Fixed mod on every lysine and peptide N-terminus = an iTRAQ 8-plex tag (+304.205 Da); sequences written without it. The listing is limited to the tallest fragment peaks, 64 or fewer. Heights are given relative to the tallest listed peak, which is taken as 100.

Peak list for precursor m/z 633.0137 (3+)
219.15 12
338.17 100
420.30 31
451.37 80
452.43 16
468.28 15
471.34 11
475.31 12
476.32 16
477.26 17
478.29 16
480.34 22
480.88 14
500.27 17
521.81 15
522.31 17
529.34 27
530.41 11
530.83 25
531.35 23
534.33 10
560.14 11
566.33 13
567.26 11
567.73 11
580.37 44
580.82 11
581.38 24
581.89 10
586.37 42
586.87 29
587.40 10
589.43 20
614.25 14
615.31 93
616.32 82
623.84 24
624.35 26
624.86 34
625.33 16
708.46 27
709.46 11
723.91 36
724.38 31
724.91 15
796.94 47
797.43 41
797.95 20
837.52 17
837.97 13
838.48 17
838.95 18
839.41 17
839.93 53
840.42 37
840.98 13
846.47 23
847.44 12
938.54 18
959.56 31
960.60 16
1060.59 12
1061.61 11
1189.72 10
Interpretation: DPLSEITEQEK [99%]
Modified residues: only the fixed ones
Precursor error: -5.7 ppm
Matched intensity: 32%
From protein: Phosphatidylinositol 4,5-bisphosphate 3-kinase catalytic subunit alpha isoform (Pik3ca, P42337)
Protein's organism: Mus musculus
Residues the ladder does not order: P2-E5
Peak identities:
219.15 12 ?
338.17 100 ?
420.30 31 b1
451.37 80 y1
452.43 16 y1 iso1
468.28 15 ?
471.34 11 b6-H2O²⁺
475.31 12 ?
476.32 16 ?
477.26 17 ?
478.29 16 ?
480.34 22 b6²⁺
480.88 14 ?
500.27 17 ?
521.81 15 b7-H2O²⁺
522.31 17 ?
529.34 27 ?
530.41 11 ?
530.83 25 b7²⁺
531.35 23 ?
534.33 10 ?
560.14 11 ?
566.33 13 ?
567.26 11 ?
567.73 11 ?
580.37 44 y2
580.82 11 ?
581.38 24 ?
581.89 10 ?
586.37 42 b8-H2O²⁺
586.87 29 ?
587.40 10 ?
589.43 20 ?
614.25 14 ?
615.31 93 ?
616.32 82 ?
623.84 24 ?
624.35 26 ?
624.86 34 ?
625.33 16 ?
708.46 27 y3
709.46 11 y3 iso1
723.91 36 b10²⁺
724.38 31 ?
724.91 15 ?
796.94 47 ?
797.43 41 ?
797.95 20 ?
837.52 17 y4
837.97 13 ?
838.48 17 ?
838.95 18 ?
839.41 17 ?
839.93 53 ?
840.42 37 ?
840.98 13 ?
846.47 23 b5
847.44 12 b5 iso1
938.54 18 y5
959.56 31 b6
960.60 16 b6 iso1
1060.59 12 b7
1061.61 11 ?
1189.72 10 b8

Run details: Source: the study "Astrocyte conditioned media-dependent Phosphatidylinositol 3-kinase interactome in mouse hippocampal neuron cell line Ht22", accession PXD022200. The sample was obtained from Mus musculus. Sample conditions: strain: Ht22; material: cells; extract: PI3K p85 immunoprecipitate; mixed channels: astrocyte conditioned media x3, cell-free media x3, blocking-peptide negative control. Protease for the digest: trypsin. The spectra come from Orbitrap Fusion, and fragmentation was by CID. Fragment m/z values are accurate only to about 0.5.